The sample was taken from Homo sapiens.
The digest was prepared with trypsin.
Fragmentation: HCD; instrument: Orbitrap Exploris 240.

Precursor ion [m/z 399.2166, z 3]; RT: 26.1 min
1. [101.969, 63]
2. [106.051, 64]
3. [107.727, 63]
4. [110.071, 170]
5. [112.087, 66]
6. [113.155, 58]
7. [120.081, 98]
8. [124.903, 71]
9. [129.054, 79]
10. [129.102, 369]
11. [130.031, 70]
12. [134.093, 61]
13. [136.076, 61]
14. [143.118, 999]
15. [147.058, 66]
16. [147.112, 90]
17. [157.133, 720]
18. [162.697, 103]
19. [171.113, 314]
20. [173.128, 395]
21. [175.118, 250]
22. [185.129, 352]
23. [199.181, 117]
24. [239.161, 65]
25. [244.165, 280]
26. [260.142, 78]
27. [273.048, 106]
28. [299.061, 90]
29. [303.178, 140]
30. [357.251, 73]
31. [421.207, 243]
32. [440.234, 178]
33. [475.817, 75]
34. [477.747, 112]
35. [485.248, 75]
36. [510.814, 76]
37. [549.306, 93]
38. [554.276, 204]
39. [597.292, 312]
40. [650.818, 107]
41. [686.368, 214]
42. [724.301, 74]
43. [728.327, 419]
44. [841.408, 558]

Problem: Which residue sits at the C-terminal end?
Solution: R, that is, arginine.

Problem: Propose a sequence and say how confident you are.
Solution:
#1 AVAILC[+71.0371]NHQR: 90%

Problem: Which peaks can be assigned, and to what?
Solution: y1 (175.118); y2 (303.178); y3 (440.234); y4 (554.276); y5 (728.327); y6 (841.408); y6^2+ (421.207); y7^2+ (477.747); b2 (171.113); a2 (143.118); AI-28 internal (157.133); AI internal (185.129); imm. H (110.071); imm. R-17 (112.087)